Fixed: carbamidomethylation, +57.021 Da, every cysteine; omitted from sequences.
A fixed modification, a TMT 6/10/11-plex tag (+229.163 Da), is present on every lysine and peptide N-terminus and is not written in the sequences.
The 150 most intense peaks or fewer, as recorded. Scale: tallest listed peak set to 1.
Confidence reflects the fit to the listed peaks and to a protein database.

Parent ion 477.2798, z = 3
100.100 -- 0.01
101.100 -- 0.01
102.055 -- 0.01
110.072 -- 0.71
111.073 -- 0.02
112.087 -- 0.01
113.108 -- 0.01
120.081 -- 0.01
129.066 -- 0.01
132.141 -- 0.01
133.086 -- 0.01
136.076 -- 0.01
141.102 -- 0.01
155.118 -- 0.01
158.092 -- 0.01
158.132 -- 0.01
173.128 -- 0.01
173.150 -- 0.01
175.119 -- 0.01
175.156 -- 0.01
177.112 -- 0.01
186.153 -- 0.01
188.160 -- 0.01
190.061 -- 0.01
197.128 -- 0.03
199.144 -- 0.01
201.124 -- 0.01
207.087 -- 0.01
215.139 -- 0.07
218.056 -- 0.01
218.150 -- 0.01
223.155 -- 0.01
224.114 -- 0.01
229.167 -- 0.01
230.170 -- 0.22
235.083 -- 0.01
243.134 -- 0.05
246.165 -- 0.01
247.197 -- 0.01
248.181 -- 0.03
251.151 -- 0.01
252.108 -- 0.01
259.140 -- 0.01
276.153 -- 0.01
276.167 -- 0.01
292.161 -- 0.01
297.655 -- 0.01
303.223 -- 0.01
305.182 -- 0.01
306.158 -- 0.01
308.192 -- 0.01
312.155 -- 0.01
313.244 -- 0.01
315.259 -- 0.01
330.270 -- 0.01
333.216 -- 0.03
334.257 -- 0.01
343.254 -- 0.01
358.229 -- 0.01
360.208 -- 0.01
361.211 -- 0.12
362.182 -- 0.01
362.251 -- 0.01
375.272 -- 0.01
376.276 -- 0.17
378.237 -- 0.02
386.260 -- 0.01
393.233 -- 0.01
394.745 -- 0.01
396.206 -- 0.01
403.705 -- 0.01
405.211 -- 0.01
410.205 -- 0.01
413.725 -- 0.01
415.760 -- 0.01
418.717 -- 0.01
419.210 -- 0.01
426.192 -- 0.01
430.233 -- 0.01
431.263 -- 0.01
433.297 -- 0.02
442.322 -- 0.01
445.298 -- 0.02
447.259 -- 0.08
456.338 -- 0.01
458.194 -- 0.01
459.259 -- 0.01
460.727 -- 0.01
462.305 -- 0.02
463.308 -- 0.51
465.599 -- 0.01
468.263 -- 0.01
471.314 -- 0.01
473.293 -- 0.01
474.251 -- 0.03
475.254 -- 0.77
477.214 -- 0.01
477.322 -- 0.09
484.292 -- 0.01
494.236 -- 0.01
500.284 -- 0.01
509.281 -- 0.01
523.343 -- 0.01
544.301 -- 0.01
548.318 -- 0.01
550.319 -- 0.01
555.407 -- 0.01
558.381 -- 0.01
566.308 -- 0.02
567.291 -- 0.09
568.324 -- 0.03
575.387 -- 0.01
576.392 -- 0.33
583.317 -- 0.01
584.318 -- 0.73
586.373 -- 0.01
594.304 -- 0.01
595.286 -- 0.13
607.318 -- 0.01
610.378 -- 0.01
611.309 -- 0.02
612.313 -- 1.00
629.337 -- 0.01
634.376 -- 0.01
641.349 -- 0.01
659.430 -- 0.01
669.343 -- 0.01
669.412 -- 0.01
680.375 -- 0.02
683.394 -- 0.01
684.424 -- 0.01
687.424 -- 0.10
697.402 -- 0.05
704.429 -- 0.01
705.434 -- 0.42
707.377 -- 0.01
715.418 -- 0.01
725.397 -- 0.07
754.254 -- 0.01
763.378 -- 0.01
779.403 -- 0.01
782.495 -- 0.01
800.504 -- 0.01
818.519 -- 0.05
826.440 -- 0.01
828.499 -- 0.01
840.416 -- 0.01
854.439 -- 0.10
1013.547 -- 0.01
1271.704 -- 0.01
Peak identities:
102.055  E immonium
110.072  H immonium
111.073  H immonium+i
173.128  int. IS-CO
201.124  int. IS
215.139  int. IE-CO
223.155  y2-H2O²⁺
224.114  int. NH-CO
230.170  cleaved tag
243.134  int. IE
251.151  int. HI
252.108  int. NH
297.655  b3-H2O²⁺
333.216  a1
361.211  b1
376.276  y1
418.717  b5-H2O²⁺
419.210  b5-NH3²⁺
445.298  y2-H2O
447.259  a2
463.308  y2
475.254  b2
494.236  int. NHIE
558.381  y3-H2O
576.392  y3
584.318  a3
594.304  b3-H2O
595.286  b3-NH3
612.313  b3
687.424  y4-H2O
697.402  a4
705.434  y4
715.418  precursor²⁺
725.397  b4
800.504  y5-H2O
818.519  y5
826.440  a5
854.439  b5
Candidate: MNHIEISK
Match confidence: 0.99
Formula: C57[13C]8H110N14[15N]2O17S
Monoisotopic mass: 1428.8165 Da
Share of listed intensity explained: 86%
Bonds covered: 7 of 7
Stretches of unproven order: none

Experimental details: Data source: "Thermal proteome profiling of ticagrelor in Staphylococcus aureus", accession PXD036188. Origin (species): Staphylococcus aureus. Two-dimensional thermal proteome profiling (temperature and ticagrelor concentration) was used to find proteins whose stability or abundance changes when Staphylococcus aureus lysate or live cells are exposed to the antiplatelet drug ticagrelor. This was part of a study of drug combinations in Gram-positive bacteria, where ticagrelor synergised with cationic antibiotics. The protease here was trypsin. Mass spectrometer used: Q Exactive.